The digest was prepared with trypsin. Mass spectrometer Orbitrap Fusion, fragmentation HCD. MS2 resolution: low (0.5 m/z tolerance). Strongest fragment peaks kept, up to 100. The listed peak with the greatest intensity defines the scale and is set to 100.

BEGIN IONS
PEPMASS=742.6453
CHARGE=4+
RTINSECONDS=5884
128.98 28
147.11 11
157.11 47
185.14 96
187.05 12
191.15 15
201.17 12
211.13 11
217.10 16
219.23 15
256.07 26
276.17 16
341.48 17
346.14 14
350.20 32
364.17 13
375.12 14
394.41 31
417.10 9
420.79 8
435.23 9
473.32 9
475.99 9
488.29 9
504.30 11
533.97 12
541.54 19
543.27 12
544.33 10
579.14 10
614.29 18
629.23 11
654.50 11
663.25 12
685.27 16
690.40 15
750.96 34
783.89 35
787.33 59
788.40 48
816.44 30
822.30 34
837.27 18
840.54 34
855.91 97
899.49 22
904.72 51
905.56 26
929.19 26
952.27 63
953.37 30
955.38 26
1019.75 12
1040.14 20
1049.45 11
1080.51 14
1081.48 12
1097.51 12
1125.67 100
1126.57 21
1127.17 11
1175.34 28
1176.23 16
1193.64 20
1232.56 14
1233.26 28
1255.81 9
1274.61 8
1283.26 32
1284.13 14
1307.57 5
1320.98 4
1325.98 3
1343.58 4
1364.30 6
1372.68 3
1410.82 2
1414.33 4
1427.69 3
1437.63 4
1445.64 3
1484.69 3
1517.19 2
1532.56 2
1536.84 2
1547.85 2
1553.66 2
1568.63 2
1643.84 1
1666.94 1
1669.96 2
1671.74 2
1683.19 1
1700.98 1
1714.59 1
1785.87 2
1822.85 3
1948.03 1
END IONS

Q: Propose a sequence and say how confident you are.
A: IAAFTDVGNSLAHVQHLLKDLTAFEEK (high)

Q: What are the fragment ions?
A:
y1-18	128.98
y1	147.11
a2	157.11
b2	185.14
b3	256.07
y2	276.17
a4	375.12
b5	504.30
y20^3	750.96
y21^3	783.89
y22^3 or b16-18^2	822.30
y7	837.27
y23^3	855.91
y15^2	904.72
y8	952.27
y8+i	953.37
y18^2	1040.14
y9	1080.51
y9+i	1081.48
y19^2	1097.51
y20^2	1125.67
y21^2	1175.34
y10	1193.64
y22^2	1232.56
y23^2	1283.26
y26^2	1427.69
y13-18	1553.66